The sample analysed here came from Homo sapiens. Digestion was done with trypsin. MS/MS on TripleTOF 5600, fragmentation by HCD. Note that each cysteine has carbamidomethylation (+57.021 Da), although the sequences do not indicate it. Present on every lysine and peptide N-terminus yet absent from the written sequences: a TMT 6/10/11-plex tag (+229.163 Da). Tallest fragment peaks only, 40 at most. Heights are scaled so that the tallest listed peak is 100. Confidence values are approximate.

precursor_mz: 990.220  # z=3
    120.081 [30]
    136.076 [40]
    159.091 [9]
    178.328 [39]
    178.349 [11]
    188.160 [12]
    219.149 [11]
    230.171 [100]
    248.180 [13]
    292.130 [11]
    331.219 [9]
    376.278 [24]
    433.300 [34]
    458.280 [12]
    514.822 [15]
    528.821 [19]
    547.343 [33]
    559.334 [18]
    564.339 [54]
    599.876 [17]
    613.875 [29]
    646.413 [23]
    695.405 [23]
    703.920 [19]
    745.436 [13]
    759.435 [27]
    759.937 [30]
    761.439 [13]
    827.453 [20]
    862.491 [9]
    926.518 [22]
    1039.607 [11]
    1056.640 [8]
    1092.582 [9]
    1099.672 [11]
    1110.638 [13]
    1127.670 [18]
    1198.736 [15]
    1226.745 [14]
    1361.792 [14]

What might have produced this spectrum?
TLDREVIAVYQLFVETTDVNGK, very high, 99%

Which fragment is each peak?
120.08	imm(F)
136.08	imm(Y)
230.17	whole tag
292.13	internal YQ
331.22	b(1)
376.28	y(1)
433.30	y(2)
528.82	b(7)²⁺
547.34	y(3)
559.33	b(3)
564.34	b(8)²⁺
613.88	b(9)²⁺
646.41	y(4)
695.41	b(10)²⁺
759.44	b(11)²⁺
759.94	b(11)²⁺ 13C
761.44	y(5)
827.45	b(5)-NH3
862.49	y(6)
926.52	b(6)-NH3
1039.61	b(7)-NH3
1056.64	b(7)
1092.58	y(8)
1099.67	a(8)
1110.64	b(8)-NH3
1127.67	b(8)
1198.74	a(9)
1226.75	b(9)

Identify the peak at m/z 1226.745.
That peak, m/z 1226.745, is b(9): the first 9 residues (TLDREVIAV), charge 1+.

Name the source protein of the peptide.
Cadherin-13 (CDH13, P55290), residues 202 to 223.

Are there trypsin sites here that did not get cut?
Yes, 1; the enzyme did not cut after R4.